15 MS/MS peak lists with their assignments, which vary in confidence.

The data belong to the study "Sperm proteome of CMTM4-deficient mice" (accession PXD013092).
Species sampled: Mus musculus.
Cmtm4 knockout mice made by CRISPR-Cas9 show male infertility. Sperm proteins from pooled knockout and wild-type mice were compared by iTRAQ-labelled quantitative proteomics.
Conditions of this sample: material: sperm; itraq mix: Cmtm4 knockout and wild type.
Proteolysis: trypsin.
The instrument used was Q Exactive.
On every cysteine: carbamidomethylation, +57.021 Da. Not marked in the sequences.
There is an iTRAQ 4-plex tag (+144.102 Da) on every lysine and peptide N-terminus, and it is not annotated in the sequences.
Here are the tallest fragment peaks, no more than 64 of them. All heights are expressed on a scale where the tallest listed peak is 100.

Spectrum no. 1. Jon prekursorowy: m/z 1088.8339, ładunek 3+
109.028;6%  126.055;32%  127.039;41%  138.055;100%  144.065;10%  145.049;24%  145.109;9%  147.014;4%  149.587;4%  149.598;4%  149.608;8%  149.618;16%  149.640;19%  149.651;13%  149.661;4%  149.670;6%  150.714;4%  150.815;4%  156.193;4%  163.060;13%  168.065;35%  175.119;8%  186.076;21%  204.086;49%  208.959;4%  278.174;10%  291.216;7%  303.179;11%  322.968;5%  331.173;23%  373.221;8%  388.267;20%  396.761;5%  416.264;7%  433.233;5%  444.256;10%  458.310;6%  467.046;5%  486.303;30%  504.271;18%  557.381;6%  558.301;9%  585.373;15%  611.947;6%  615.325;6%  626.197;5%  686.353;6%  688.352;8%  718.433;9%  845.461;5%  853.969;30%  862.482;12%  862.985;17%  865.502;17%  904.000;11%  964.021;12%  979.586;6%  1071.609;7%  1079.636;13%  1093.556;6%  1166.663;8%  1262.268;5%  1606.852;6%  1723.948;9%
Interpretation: GELN(HexNAc2Hex7)STLFSSRPK
Confidence: 90%
Identified fragments: 291.216 = y1 | 388.267 = y2 | 718.433 = y5 | 865.502 = y6 | 1079.636 = y8 | 1166.663 = y9 | 331.173 = b2 | 444.256 = b3 | 558.301 = b4 | 1093.556 = b9 | 303.179 = a2 | 416.264 = a3 | 138.055 = HexNAc fragment oxonium | 144.065 = HexNAc fragment oxonium | 168.065 = HexNAc-2H2O oxonium | 186.076 = HexNAc-H2O oxonium | 204.086 = HexNAc oxonium | 862.482 = Y0++ | 964.021 = Y1++ | 1723.948 = Y0 | 145.109 = tag ion | 862.985 = Y0++ iso1

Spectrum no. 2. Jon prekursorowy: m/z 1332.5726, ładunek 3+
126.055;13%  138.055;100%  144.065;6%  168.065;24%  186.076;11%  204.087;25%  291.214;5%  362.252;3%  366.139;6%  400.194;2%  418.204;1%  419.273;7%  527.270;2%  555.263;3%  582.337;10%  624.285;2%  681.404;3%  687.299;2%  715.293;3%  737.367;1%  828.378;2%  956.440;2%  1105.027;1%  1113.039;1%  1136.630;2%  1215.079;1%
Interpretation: none found

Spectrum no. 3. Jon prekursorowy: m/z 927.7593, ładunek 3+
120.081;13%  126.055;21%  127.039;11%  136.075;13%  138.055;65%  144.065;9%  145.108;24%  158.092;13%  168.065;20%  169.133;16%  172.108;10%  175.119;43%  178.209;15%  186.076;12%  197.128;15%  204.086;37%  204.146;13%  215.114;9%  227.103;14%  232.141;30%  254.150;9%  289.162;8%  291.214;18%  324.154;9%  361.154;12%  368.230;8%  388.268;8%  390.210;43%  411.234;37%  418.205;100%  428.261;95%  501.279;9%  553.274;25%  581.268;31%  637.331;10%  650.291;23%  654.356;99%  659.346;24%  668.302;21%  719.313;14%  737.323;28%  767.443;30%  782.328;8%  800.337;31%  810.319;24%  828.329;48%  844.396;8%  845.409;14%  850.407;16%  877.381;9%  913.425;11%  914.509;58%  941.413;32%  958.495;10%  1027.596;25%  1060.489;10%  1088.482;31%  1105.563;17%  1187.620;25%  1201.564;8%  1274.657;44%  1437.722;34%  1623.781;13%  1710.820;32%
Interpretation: no confident match

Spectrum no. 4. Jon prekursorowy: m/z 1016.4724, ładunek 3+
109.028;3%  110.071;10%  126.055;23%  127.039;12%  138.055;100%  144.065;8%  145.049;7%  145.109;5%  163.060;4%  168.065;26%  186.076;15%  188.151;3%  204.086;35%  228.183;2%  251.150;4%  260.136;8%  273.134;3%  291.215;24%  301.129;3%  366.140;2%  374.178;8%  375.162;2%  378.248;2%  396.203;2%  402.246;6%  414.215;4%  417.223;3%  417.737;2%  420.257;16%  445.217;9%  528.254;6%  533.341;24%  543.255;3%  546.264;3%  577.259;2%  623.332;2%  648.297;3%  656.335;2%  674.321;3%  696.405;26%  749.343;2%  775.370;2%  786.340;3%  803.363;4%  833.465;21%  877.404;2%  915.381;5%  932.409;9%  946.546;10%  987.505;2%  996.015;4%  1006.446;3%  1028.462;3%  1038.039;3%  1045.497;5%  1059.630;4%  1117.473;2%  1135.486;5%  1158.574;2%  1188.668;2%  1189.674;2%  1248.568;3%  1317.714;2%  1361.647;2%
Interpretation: no reliable match

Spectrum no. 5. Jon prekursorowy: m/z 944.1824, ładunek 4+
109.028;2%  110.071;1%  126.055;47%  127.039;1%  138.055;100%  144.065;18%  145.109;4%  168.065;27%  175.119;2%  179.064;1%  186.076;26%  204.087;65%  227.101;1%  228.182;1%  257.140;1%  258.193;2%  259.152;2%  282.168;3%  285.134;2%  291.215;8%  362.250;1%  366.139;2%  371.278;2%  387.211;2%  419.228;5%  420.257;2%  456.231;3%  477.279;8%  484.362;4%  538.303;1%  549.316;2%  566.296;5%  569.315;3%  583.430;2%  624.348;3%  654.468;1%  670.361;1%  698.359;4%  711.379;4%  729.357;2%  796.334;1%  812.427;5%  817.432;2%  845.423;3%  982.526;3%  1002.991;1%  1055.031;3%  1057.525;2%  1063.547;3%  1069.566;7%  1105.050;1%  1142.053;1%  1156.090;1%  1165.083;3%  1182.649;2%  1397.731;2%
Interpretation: HHFYTNISGLTSFGEK carrying about 1648 Da of N-glycan of unsettled composition
Confidence: 90%
Identified fragments: 291.215 = y1 | 420.257 = y2 | 477.279 = y3 | 624.348 = y4 | 711.379 = y5 | 812.427 = y6 | 982.526 = y8 | 1069.566 = y9 | 1182.649 = y10 | 1397.731 = y12 | 282.168 = b1 | 419.228 = b2 | 566.296 = b3 | 729.357 = b4 | 1057.525 = b7 | 538.303 = a3 | 138.055 = HexNAc fragment oxonium | 144.065 = HexNAc fragment oxonium | 168.065 = HexNAc-2H2O oxonium | 186.076 = HexNAc-H2O oxonium | 204.087 = HexNAc oxonium | 366.139 = HexHexNAc oxonium | 1063.547 = Y0++ | 1165.083 = Y1++ | 257.140 = internal-HF-CO | 285.134 = internal-HF | 110.071 = H immonium | 145.109 = tag ion

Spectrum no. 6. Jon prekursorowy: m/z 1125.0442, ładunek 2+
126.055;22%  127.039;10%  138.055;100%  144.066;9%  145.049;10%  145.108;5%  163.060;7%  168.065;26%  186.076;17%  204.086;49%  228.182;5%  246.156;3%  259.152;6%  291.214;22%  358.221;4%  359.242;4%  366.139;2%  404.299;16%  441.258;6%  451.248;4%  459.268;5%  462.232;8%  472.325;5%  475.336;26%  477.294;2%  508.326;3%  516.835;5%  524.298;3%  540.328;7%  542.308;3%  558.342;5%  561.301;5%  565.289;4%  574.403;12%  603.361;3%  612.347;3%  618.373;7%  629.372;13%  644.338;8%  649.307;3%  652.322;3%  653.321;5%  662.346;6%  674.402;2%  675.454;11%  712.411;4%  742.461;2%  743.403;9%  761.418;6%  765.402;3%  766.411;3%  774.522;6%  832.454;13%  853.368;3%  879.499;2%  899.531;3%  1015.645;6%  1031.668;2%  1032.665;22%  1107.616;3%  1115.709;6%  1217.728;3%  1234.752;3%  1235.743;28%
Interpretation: N(HexNAc2Hex5)VTVALK
Confidence: 90%
Identified fragments: 291.214 = y1 | 404.299 = y2 | 475.336 = y3 | 574.403 = y4 | 675.454 = y5 | 774.522 = y6 | 259.152 = b1 | 358.221 = b2 | 459.268 = b3 | 558.342 = b4 | 629.372 = b5 | 742.461 = b6 | 441.258 = b3-H2O | 540.328 = b4-H2O | 612.347 = b5-NH3 | 138.055 = HexNAc fragment oxonium | 144.066 = HexNAc fragment oxonium | 168.065 = HexNAc-2H2O oxonium | 186.076 = HexNAc-H2O oxonium | 204.086 = HexNAc oxonium | 366.139 = HexHexNAc oxonium | 516.835 = Y0++ | 618.373 = Y1++ | 1032.665 = Y0 | 1235.743 = Y1 | 145.108 = tag ion

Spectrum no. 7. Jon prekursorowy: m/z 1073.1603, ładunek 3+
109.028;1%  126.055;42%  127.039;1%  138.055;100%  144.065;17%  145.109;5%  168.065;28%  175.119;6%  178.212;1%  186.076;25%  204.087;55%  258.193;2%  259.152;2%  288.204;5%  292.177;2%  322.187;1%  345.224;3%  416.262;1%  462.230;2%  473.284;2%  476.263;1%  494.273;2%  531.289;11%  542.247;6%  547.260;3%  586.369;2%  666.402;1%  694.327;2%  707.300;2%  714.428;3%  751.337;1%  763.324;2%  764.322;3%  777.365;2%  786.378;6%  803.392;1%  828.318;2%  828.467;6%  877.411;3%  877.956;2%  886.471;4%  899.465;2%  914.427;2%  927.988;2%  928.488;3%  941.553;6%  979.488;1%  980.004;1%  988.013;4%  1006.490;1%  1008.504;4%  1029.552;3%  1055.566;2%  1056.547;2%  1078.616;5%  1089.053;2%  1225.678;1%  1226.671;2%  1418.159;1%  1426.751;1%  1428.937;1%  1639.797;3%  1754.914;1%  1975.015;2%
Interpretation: NSSNFHLNQLQGLR carrying about 1445 Da of N-glycan of unsettled composition, taking the precursor as the M+1 isotope peak
Confidence: 90%
Identified fragments: 175.119 = y1 | 288.204 = y2 | 345.224 = y3 | 473.284 = y4 | 586.369 = y5 | 714.428 = y6 | 828.467 = y7 | 941.553 = y8 | 1078.616 = y9 | 1225.678 = y10 | 1426.751 = y12 | 259.152 = b1 | 547.260 = b4 | 694.327 = b5 | 531.289 = y9-NH3++ | 138.055 = HexNAc fragment oxonium | 144.065 = HexNAc fragment oxonium | 168.065 = HexNAc-2H2O oxonium | 186.076 = HexNAc-H2O oxonium | 204.087 = HexNAc oxonium | 886.471 = Y0++ | 988.013 = Y1++ | 1975.015 = Y1 | 145.109 = tag ion | 1226.671 = y10 iso1

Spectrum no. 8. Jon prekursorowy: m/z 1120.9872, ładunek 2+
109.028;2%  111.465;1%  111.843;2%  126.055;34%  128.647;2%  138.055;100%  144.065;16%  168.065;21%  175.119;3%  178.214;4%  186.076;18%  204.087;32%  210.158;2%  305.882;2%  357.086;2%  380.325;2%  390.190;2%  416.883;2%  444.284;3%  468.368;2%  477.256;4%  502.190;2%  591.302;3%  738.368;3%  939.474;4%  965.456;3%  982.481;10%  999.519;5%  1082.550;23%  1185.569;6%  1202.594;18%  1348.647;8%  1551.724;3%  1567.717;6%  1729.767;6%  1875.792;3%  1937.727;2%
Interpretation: FGQN(HexNAc3Hex3Fuc1)FSR
Confidence: 90%
Identified fragments: 175.119 = y1 | 477.256 = b3 | 591.302 = b4 | 738.368 = b5 | 138.055 = HexNAc fragment oxonium | 144.065 = HexNAc fragment oxonium | 168.065 = HexNAc-2H2O oxonium | 186.076 = HexNAc-H2O oxonium | 204.087 = HexNAc oxonium | 999.519 = Y0 | 1202.594 = Y1 | 1348.647 = Y1+Fuc | 1551.724 = Y2+Fuc | 1567.717 = Y3 | 1729.767 = Y4

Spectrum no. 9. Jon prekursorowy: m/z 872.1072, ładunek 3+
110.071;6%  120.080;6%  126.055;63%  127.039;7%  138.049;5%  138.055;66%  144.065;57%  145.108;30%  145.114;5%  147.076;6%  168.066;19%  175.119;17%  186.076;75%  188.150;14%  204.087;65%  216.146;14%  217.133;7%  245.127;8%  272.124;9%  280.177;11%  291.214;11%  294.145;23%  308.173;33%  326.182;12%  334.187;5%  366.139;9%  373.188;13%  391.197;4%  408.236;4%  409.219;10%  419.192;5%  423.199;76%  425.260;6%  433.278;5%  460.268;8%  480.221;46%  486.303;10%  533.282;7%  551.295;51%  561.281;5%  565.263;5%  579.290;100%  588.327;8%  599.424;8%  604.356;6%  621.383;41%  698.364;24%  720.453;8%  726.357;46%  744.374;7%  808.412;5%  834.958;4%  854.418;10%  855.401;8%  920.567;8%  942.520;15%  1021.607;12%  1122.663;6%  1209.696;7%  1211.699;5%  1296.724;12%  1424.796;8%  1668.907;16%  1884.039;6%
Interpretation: APFQSSTTSLVPVHLR + O-linked sugar of composition HexNAc2Hex2 (+730.264 Da) (site open)
Confidence: 90%
Identified fragments: 175.119 = y1 | 425.260 = y3 | 621.383 = y5 | 720.453 = y6 | 920.567 = y8 | 1021.607 = y9 | 1122.663 = y10 | 1209.696 = y11 | 1296.724 = y12 | 1424.796 = y13 | 1668.907 = y15 | 834.958 = y15++ | 216.146 = b1 | 460.268 = b3 | 588.327 = b4 | 408.236 = y3-NH3 | 604.356 = y5-NH3 | 744.374 = b6-H2O | 188.150 = a1 | 138.055 = HexNAc fragment oxonium | 144.065 = HexNAc fragment oxonium | 168.066 = HexNAc-2H2O oxonium | 186.076 = HexNAc-H2O oxonium | 204.087 = HexNAc oxonium | 366.139 = HexHexNAc oxonium | 942.520 = Y0++ | 1884.039 = Y0 | 217.133 = internal-PF-CO | 245.127 = internal-PF | 334.187 = internal-PVH | 373.188 = internal-PFQ | 110.071 = H immonium | 120.080 = F immonium | 145.108 = tag ion

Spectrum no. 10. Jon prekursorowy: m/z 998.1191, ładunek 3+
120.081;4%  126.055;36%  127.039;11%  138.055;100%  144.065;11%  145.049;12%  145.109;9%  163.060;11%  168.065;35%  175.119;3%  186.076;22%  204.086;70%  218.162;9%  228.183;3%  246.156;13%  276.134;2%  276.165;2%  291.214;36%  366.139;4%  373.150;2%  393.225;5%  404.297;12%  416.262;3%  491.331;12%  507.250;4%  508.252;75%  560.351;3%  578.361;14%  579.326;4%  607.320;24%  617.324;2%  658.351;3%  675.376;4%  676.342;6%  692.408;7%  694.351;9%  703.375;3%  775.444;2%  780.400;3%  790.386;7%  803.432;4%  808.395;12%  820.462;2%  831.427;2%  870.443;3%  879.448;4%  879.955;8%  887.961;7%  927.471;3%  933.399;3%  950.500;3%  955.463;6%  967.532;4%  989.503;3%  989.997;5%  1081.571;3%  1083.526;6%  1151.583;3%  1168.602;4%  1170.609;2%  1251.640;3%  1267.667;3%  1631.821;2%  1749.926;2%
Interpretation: TFDVSNFQN(HexNAc2Hex5)SSIK picked at isotope +1
Confidence: 90%
Identified fragments: 291.214 = y1 | 404.297 = y2 | 491.331 = y3 | 578.361 = y4 | 692.408 = y5 | 820.462 = y6 | 967.532 = y7 | 1081.571 = y8 | 1168.602 = y9 | 1267.667 = y10 | 246.156 = b1 | 393.225 = b2 | 508.252 = b3 | 607.320 = b4 | 694.351 = b5 | 808.395 = b6 | 955.463 = b7 | 1083.526 = b8 | 560.351 = y4-H2O | 675.376 = y5-NH3 | 803.432 = y6-NH3 | 950.500 = y7-NH3 | 1151.583 = y9-NH3 | 676.342 = b5-H2O | 790.386 = b6-H2O | 218.162 = a1 | 579.326 = a4 | 780.400 = a6 | 927.471 = a7 | 138.055 = HexNAc fragment oxonium | 144.065 = HexNAc fragment oxonium | 168.065 = HexNAc-2H2O oxonium | 186.076 = HexNAc-H2O oxonium | 204.086 = HexNAc oxonium | 366.139 = HexHexNAc oxonium | 887.961 = Y0++ | 989.503 = Y1++ | 276.134 = internal-FQ | 120.081 = F immonium | 145.109 = tag ion | 989.997 = Y1++ iso1

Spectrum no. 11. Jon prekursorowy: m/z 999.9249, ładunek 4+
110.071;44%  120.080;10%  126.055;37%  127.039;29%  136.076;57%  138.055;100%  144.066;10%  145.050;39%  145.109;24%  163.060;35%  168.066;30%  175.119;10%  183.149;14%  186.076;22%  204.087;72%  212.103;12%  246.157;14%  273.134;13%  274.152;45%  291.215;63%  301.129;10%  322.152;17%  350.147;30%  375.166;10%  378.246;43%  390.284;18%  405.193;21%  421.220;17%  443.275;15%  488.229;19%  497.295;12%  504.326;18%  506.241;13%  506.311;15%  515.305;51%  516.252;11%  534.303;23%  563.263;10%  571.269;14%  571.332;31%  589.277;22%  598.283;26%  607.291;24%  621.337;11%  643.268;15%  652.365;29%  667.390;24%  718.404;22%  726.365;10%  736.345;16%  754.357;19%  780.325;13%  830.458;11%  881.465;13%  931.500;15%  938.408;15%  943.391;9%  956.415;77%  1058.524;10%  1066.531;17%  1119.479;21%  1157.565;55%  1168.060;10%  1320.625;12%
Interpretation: EFLSSN(HexNAc2Hex9)YSETYYNVK
Confidence: 90%
Identified fragments: 291.215 = y1 | 390.284 = y2 | 504.326 = y3 | 667.390 = y4 | 830.458 = y5 | 931.500 = y6 | 274.152 = b1 | 421.220 = b2 | 534.303 = b3 | 621.337 = b4 | 246.157 = a1 | 506.311 = a3 | 138.055 = HexNAc fragment oxonium | 144.066 = HexNAc fragment oxonium | 168.066 = HexNAc-2H2O oxonium | 186.076 = HexNAc-H2O oxonium | 204.087 = HexNAc oxonium | 1066.531 = Y0++ | 1168.060 = Y1++ | 120.080 = F immonium | 136.076 = Y immonium | 145.109 = tag ion

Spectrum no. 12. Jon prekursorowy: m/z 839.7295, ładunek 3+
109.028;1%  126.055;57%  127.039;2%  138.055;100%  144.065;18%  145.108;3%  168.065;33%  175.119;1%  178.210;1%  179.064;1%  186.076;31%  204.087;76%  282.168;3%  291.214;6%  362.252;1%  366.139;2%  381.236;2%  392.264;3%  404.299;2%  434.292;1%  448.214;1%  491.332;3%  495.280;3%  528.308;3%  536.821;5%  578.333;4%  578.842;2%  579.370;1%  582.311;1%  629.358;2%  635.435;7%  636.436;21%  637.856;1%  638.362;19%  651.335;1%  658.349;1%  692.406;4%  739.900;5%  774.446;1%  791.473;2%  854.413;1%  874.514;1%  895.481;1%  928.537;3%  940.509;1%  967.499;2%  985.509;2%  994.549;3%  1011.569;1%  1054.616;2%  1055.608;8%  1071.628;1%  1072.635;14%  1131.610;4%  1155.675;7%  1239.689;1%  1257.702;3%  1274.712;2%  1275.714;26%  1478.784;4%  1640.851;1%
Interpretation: HVNSSLK carrying about 1445 Da of N-glycan of unsettled composition
Confidence: 90%
Identified fragments: 291.214 = y1 | 404.299 = y2 | 491.332 = y3 | 692.406 = y5 | 791.473 = y6 | 282.168 = b1 | 381.236 = b2 | 495.280 = b3 | 582.311 = b4 | 774.446 = y6-NH3 | 651.335 = b5-H2O | 138.055 = HexNAc fragment oxonium | 144.065 = HexNAc fragment oxonium | 168.065 = HexNAc-2H2O oxonium | 186.076 = HexNAc-H2O oxonium | 204.087 = HexNAc oxonium | 366.139 = HexHexNAc oxonium | 536.821 = Y0++ | 638.362 = Y1++ | 739.900 = Y2++ | 1072.635 = Y0 | 1275.714 = Y1 | 1478.784 = Y2 | 1640.851 = Y3 | 145.108 = tag ion

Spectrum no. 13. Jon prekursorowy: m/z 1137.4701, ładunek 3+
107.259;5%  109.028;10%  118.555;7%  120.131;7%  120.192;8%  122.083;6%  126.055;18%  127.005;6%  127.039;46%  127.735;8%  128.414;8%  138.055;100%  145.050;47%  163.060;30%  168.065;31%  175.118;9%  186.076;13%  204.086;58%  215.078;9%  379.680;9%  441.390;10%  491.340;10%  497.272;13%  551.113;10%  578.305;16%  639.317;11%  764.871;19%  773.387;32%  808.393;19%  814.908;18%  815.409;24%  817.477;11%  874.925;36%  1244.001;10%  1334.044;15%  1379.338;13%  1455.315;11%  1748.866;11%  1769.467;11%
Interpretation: WGHN(HexNAc2Hex9)VTEFQQR
Confidence: 90%
Identified fragments: 175.118 = y1 | 578.305 = y4 | 808.393 = y6 | 639.317 = b4 | 497.272 = a3 | 138.055 = HexNAc fragment oxonium | 168.065 = HexNAc-2H2O oxonium | 186.076 = HexNAc-H2O oxonium | 204.086 = HexNAc oxonium | 773.387 = Y0++ | 874.925 = Y1++ | 1748.866 = Y1

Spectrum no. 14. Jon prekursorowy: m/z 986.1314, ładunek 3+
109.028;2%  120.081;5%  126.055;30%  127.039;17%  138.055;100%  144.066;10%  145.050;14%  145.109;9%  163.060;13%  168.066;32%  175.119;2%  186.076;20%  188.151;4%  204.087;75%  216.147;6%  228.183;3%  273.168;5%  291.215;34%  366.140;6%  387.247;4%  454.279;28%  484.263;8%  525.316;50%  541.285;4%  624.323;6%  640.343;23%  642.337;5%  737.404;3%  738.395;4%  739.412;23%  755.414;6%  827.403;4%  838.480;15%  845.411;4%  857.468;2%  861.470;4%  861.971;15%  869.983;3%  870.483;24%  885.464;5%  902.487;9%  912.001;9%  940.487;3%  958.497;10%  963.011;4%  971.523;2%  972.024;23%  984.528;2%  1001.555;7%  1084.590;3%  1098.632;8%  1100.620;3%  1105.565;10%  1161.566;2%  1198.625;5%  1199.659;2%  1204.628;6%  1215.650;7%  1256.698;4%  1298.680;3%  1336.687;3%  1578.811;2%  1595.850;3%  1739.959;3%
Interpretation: AGPN(HexNAc2Hex5)GTLFVVDAYK
Confidence: 90%
Identified fragments: 291.215 = y1 | 454.279 = y2 | 525.316 = y3 | 640.343 = y4 | 739.412 = y5 | 838.480 = y6 | 1098.632 = y8 | 1256.698 = y10 | 216.147 = b1 | 273.168 = b2 | 484.263 = b4 | 541.285 = b5 | 642.337 = b6 | 755.414 = b7 | 902.487 = b8 | 1001.555 = b9 | 1100.620 = b10 | 1215.650 = b11 | 624.323 = b6-H2O | 737.404 = b7-H2O | 738.395 = b7-NH3 | 885.464 = b8-NH3 | 984.528 = b9-NH3 | 1198.625 = b11-NH3 | 188.151 = a1 | 138.055 = HexNAc fragment oxonium | 144.066 = HexNAc fragment oxonium | 168.066 = HexNAc-2H2O oxonium | 186.076 = HexNAc-H2O oxonium | 204.087 = HexNAc oxonium | 366.140 = HexHexNAc oxonium | 870.483 = Y0++ | 972.024 = Y1++ | 1739.959 = Y0 | 120.081 = F immonium | 145.109 = tag ion

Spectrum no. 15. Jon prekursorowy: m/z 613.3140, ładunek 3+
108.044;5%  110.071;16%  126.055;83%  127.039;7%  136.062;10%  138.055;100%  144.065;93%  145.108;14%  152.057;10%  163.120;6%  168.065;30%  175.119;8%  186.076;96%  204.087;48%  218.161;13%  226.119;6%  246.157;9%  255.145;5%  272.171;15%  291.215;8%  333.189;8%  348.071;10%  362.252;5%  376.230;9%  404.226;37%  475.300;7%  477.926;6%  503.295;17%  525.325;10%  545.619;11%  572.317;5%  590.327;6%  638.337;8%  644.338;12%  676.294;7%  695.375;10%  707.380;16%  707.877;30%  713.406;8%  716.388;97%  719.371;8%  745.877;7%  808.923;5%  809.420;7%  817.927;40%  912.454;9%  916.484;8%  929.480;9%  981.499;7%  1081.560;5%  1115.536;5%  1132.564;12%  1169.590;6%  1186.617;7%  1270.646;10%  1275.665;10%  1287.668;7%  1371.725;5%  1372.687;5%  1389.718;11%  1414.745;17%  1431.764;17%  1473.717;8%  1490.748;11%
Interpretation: TSAVSETSPRPR plus O-linked sugar of composition HexNAc2 (+406.159 Da), site not determined
Confidence: 90%
Identified fragments: 175.119 = y1 | 272.171 = y2 | 525.325 = y4 | 713.406 = y6 | 929.480 = y8 | 1186.617 = y11 | 246.157 = b1 | 333.189 = b2 | 404.226 = b3 | 503.295 = b4 | 590.327 = b5 | 719.371 = b6 | 255.145 = y2-NH3 | 912.454 = y8-NH3 | 1169.590 = y11-NH3 | 572.317 = b5-H2O | 218.161 = a1 | 376.230 = a3 | 475.300 = a4 | 138.055 = HexNAc fragment oxonium | 144.065 = HexNAc fragment oxonium | 168.065 = HexNAc-2H2O oxonium | 186.076 = HexNAc-H2O oxonium | 204.087 = HexNAc oxonium | 477.926 = Y0+++ | 545.619 = Y1+++ | 716.388 = Y0++ | 817.927 = Y1++ | 1431.764 = Y0 | 145.108 = tag ion